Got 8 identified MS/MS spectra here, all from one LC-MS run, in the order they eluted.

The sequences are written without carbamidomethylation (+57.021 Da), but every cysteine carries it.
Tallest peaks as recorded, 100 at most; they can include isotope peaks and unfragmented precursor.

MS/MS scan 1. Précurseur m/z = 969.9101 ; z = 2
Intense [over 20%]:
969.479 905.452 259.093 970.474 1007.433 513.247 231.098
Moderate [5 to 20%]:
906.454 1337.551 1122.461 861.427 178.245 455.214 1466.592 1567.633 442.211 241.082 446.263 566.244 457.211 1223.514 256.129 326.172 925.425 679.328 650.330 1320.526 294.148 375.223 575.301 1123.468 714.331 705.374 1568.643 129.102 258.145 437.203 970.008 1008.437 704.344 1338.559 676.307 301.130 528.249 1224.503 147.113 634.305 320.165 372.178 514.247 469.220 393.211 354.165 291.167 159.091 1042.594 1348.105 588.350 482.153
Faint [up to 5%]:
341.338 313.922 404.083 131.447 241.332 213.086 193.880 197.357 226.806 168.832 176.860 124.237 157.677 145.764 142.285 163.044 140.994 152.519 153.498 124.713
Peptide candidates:
- EEITENTDGMDEEAVEK (firm, 99%)
Neutral mass: 1937.806 Da
Labelled peaks:
259.09	b2
1007.43	y9
231.10	a2
1337.55	y12
1122.46	y10
455.21	b4-H2O
1466.59	y13
1567.63	y14
241.08	b2-H2O
446.26	y4
1223.51	y11
1320.53	y12-NH3
375.22	y3
575.30	y5
1123.47	y10 13C
1568.64	y14 13C
129.10	y1-H2O
258.15	y2-H2O
1008.44	y9 13C
704.34	y6
1338.56	y12 13C
147.11	y1
372.18	b3
354.17	b3-H2O

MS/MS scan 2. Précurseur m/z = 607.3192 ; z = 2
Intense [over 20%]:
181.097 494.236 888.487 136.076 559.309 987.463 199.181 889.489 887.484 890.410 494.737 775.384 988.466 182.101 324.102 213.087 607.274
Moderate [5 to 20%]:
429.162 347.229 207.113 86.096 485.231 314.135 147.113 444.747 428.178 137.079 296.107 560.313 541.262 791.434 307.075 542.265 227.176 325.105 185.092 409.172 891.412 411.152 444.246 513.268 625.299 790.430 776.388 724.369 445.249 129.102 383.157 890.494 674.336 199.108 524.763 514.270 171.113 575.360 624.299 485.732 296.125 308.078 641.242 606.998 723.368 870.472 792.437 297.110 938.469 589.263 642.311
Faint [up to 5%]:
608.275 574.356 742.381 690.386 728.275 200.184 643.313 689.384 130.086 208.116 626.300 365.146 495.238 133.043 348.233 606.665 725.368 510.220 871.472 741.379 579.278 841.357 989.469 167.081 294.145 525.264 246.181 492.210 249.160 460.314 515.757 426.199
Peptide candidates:
- LLPDTDPDSLK (firm, 99%)
Neutral mass: 1212.624 Da
Labelled peaks:
494.24	y9^2
559.31	y5
987.46	y9
199.18	a2
890.41	y8
494.74	y9^2 13C
775.38	y7
988.47	y9 13C
429.16	int. PDTD
347.23	y3
86.10	imm(L/I)
485.23	y9-H2O^2
314.14	int. PDT
147.11	y1
560.31	y5 13C
227.18	b2
891.41	y8 13C
444.25	y4-H2O
776.39	y7 13C
129.10	y1-H2O
674.34	y6
485.73	y9-H2O^2 13C
296.13	int. PDT-H2O
641.24	int. PDTDPD
200.18	a2 13C
130.09	y1-NH3
495.24	y9^2 13C2
348.23	y3 13C
989.47	y9 13C2

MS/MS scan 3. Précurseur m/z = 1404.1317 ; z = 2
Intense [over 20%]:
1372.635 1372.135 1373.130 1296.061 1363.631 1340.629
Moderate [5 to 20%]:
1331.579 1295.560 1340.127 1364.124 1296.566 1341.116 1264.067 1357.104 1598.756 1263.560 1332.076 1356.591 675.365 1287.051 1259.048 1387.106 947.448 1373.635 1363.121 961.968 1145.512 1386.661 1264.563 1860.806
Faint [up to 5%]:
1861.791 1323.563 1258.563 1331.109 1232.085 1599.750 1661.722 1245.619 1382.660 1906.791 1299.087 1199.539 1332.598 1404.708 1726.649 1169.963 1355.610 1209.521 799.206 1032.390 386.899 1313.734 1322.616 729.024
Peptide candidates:
- KVM[+15.9949]SELQDM[+15.9949]DESHYYMITQLDAK (good, 90%)
Neutral mass: 2806.249 Da
Labelled peaks:
1372.64	parent-CH4SO^2 13C
1372.14	parent-CH4SO^2
1373.13	parent-CH4SO^2 13C2
1296.06	b21^2 13C
1331.58	y22-NH3^2
1295.56	b21^2
1296.57	b21^2 13C2
1598.76	y13
1332.08	y22-NH3^2 13C
675.37	y6
1287.05	b21-NH3^2
947.45	b8
1373.64	parent-CH4SO^2 13C3
1145.51	b10-CH4SO
1860.81	y15
1599.75	y13 13C
1245.62	y10
1382.66	y11
1209.52	b10

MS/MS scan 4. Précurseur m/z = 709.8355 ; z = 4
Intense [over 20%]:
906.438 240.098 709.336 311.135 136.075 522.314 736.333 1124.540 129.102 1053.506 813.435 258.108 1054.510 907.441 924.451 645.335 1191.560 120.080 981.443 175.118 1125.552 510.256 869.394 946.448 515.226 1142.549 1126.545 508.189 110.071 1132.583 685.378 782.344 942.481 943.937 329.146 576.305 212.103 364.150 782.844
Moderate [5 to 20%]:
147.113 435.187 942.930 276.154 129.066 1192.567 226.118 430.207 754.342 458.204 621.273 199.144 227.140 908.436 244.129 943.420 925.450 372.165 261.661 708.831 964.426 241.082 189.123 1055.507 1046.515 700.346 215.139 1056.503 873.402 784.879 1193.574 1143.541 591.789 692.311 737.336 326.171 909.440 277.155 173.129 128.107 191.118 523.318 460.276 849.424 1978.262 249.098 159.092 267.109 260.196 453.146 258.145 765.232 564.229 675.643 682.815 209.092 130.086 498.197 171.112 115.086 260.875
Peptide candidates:
- M[+15.9949]M[+15.9949]NVIGKPIDGMEDLSMEGAYPIHR (good, 85%)
Neutral mass: 2835.313 Da
Labelled peaks:
240.10	int. EGA-H2O
136.08	imm(Y)
522.31	y4
813.44	y7
258.11	int. EGA
175.12	y1
1142.55	y10-H2O
508.19	b4
110.07	imm(H)
685.38	y5
782.34	b14^2
942.48	y8
782.84	b14^2 13C
621.27	b5
261.66	y4^2
873.40	b16-H2O^2
326.17	int. PID
523.32	y4 13C

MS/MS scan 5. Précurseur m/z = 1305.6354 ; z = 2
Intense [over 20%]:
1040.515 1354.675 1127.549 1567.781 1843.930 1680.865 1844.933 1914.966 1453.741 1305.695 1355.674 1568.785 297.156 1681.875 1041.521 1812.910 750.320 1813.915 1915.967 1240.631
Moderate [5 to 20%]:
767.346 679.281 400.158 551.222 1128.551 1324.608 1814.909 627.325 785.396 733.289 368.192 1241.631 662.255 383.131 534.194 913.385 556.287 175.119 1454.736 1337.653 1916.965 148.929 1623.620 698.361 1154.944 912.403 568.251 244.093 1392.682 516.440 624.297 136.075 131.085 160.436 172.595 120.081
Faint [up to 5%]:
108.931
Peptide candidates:
- NGNNPAQAYLNVNLSPSASAAYAFR (firm, 99%)
Neutral mass: 2609.256 Da
Labelled peaks:
1040.52	y10
1354.68	y13
1127.55	y11
1567.78	y15
1843.93	y17
1680.87	y16
1844.93	y17 13C
1914.97	y18
1453.74	y14
1355.67	y13 13C
1568.79	y15 13C
297.16	int. PAQ
1681.88	y16 13C
1041.52	y10 13C
750.32	b8-NH3
1915.97	y18 13C
1240.63	y12
767.35	b8
679.28	b7-NH3
400.16	b4
551.22	b6-NH3
1128.55	y11 13C
627.33	y5
785.40	y7
368.19	int. PAQA
1241.63	y12 13C
383.13	b4-NH3
913.39	b9-NH3
556.29	y4
175.12	y1
1454.74	y14 13C
1337.65	y13-NH3
1916.97	y18 13C2
698.36	y6
912.40	b9-H2O
568.25	b6
136.08	imm(Y)
120.08	imm(F)

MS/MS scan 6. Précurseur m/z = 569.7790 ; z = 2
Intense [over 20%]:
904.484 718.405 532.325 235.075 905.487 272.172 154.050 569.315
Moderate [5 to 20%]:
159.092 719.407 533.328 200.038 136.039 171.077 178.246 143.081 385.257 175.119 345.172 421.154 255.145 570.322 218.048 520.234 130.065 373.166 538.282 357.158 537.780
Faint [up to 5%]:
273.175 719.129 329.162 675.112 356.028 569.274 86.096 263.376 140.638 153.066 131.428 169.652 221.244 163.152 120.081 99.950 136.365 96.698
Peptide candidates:
- SM[+15.9949]WWFIPR (firm, 99%)
Neutral mass: 1137.543 Da
Labelled peaks:
904.48	y6
718.41	y5
532.33	y4
235.08	b2
905.49	y6 13C
272.17	y2
159.09	imm(W)
719.41	y5 13C
533.33	y4 13C
171.08	b2-CH4SO
385.26	y3
175.12	y1
345.17	int. WW-CO
421.15	b3
255.15	y2-NH3
520.23	int. WWF
373.17	int. WW
538.28	parent-CH4SO^2 13C
357.16	b3-CH4SO
537.78	parent-CH4SO^2
273.18	y2 13C
86.10	imm(L/I)
120.08	imm(F)

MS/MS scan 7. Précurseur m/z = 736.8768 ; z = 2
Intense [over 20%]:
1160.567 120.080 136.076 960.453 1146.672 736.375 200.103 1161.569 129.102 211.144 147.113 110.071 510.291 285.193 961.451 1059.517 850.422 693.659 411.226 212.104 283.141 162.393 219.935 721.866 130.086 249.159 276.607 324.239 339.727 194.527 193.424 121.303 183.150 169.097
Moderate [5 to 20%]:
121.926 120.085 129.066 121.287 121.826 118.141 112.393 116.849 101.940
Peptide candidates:
- AGAITVGDMFSLYK (firm, 99%)
Neutral mass: 1471.739 Da
Labelled peaks:
1160.57	y10
120.08	imm(F)
136.08	imm(Y)
960.45	y8
200.10	b3
1161.57	y10 13C
129.10	y1-H2O
147.11	y1
510.29	y4
961.45	y8 13C
1059.52	y9
130.09	y1-NH3
129.07	b2

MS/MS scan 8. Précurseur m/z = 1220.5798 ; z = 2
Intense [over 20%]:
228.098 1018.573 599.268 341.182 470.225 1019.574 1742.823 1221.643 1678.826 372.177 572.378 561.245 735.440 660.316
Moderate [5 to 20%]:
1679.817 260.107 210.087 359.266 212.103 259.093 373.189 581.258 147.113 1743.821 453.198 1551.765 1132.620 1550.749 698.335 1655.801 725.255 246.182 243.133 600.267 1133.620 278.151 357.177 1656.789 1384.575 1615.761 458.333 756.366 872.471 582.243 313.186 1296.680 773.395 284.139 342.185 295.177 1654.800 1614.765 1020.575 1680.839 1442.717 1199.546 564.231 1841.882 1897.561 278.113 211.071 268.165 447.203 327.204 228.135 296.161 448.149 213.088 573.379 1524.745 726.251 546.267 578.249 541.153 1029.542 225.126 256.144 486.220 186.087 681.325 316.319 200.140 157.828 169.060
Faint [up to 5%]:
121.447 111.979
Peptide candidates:
- ANIEEVGADDMYNPWYNVLVK (good, 90%)
Neutral mass: 2439.145 Da
Labelled peaks:
1018.57	y8
1019.57	y8 13C
572.38	y5
735.44	y6
359.27	y3
147.11	y1
1132.62	y9
246.18	y2
1133.62	y9 13C
458.33	y4
1020.58	y8 13C2
573.38	y5 13C
186.09	b2
169.06	b2-NH3

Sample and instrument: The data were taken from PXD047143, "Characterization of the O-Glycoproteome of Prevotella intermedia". Sampled organism(s): Prevotella intermedia ATCC 25611 = DSM 20706. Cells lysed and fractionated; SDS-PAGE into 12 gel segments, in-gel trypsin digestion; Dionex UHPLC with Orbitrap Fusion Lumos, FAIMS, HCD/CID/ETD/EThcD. Conditions of this sample: strain: ATCC 25611. Cleavage enzyme: trypsin. MS/MS acquired on Orbitrap Fusion Lumos.